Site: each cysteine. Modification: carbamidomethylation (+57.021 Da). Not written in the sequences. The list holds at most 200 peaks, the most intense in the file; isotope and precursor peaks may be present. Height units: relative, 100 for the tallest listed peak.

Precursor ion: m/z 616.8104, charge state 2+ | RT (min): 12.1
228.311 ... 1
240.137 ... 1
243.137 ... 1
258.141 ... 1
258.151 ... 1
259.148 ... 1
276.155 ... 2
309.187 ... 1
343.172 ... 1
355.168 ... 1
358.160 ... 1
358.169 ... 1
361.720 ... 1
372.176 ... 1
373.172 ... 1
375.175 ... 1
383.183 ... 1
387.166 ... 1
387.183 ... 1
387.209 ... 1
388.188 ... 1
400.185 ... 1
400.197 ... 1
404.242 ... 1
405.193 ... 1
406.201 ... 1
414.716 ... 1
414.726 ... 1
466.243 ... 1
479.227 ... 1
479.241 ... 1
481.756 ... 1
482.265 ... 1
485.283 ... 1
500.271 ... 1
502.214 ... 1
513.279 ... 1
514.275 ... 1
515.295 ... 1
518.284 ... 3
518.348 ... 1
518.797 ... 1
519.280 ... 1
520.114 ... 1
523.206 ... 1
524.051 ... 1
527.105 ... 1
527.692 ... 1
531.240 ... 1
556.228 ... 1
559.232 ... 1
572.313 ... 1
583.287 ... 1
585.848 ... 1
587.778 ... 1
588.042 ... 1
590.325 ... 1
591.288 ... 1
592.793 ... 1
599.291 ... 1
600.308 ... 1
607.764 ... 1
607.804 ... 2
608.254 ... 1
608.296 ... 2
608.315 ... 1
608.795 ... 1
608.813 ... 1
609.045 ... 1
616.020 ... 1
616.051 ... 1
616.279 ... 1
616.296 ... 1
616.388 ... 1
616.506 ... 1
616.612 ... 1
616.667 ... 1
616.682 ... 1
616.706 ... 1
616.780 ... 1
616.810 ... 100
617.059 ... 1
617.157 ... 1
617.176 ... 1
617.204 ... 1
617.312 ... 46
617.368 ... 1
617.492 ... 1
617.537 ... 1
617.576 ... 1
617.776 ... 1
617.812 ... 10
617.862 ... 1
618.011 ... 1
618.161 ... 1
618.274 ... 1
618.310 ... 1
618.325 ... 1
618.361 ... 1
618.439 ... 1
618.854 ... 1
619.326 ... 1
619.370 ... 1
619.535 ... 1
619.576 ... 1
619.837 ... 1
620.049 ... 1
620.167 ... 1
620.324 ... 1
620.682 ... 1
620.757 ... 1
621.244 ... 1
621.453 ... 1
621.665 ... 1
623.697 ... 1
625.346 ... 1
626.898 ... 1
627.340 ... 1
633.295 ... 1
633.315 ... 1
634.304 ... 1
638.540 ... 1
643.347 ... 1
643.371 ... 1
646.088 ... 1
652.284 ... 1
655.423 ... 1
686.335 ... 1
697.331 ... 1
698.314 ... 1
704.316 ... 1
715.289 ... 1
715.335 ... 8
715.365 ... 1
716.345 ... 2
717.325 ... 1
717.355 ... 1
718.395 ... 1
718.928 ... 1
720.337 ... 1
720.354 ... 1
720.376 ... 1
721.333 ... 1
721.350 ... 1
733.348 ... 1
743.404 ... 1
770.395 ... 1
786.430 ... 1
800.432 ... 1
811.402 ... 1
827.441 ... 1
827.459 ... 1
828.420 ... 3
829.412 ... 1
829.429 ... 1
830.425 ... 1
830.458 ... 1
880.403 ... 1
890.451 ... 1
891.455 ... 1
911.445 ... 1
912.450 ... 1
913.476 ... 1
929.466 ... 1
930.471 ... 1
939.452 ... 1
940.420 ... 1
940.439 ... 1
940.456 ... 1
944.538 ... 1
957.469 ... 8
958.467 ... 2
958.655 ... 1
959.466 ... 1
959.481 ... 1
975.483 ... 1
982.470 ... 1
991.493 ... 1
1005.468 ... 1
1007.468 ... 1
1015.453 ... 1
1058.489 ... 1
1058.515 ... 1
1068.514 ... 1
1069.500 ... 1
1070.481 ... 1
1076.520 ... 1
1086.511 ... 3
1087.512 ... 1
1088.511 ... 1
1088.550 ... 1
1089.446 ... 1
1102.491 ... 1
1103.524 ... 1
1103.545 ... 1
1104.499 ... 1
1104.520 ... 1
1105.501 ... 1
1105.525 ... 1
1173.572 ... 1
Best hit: RAN(+0.98)GISDLEEK
Estimated confidence: 0.99
Close rivals: nothing close
Formula: C50H85N15O21
Calculated monoisotopic mass: 1231.6044 Da
Explained intensity: 65%
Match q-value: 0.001
Observed mass: 1231.606 Da
Order not shown by the fragments: none
Annotated peaks: 258.141 y2-H2O; 276.155 y2; 343.172 b3; 358.160 int DLE; 358.169 b7²⁺; 372.176 int LEE; 373.172 int N(+0.98)GIS; 387.183 y3-H2O; 388.188 y3-H2O+i; 400.197 b4; 405.193 y3; 406.201 b8-NH3²⁺; 414.716 b8²⁺; 479.241 b9²⁺; 485.283 a5; 500.271 y4-H2O; 513.279 b5; 518.284 y4; 572.313 a6; 583.287 b6-NH3; 600.308 b6; 607.804 prec-H2O²⁺; 608.296 prec-NH3²⁺; 608.795 prec-NH3²⁺+i; 616.810 prec²⁺; 633.315 y5; 697.331 b7-H2O; 698.314 b7-NH3; 715.335 b7; 716.345 b7+i; 717.355 b7+2i; 720.337 y6; 811.402 b8-NH3; 828.420 b8; 829.429 b8+i; 830.425 b8+2i; 890.451 y8; 891.455 y8+i; 929.466 a9; 930.471 a9+i; 939.452 b9-H2O; 940.439 b9-NH3; 940.456 b9-H2O+i; 957.469 b9; 958.467 b9+i; 959.466 b9+2i; 1005.468 y9; 1058.515 y10-H2O; 1068.514 b10-H2O; 1069.500 b10-NH3; 1076.520 y10; 1086.511 b10; 1087.512 b10+i; 1088.511 b10+2i

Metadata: Organisms in this study: Pichia kudriavzevii and Pichia kluyveri. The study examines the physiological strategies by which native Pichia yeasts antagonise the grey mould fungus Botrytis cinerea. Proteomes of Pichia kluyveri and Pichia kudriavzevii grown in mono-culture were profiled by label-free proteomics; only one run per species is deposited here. Recorded for this sample: material: cells from culture; treatment: mono-culture. The sample was digested using trypsin. Data were collected on timsTOF Pro.